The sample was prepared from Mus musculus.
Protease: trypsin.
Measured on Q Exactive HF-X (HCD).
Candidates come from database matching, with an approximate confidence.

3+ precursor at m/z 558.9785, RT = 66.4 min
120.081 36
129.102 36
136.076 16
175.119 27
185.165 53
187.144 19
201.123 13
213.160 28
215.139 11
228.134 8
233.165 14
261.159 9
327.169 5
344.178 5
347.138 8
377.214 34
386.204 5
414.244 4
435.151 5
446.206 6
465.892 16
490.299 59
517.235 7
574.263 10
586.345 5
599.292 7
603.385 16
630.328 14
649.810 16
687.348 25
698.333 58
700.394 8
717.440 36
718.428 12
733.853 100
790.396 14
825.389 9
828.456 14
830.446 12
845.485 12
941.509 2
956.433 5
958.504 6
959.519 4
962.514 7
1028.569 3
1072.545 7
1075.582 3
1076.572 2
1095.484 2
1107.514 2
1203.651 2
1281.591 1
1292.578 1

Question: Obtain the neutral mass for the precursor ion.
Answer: 1673.914 Da, found by subtracting 1.00728 from the m/z and multiplying the difference by 3.

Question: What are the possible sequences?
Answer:
  KEQMISLQNLLTTR (confidence 99%)

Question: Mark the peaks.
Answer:
175.12 → y1
377.21 → y3
386.20 → b3
414.24 → y7-H2O(2+)
490.30 → y4
603.39 → y5
630.33 → b5
828.46 → y7-NH3
830.45 → b7
845.49 → y7
958.50 → b8
1028.57 → y9-NH3
1072.55 → b9

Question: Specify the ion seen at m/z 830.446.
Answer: What appears at m/z 830.446 is b7, namely the first 7 residues (KEQMISL), charge 1+.

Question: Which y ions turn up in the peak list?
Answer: y1, y3, y4, y5 and y7.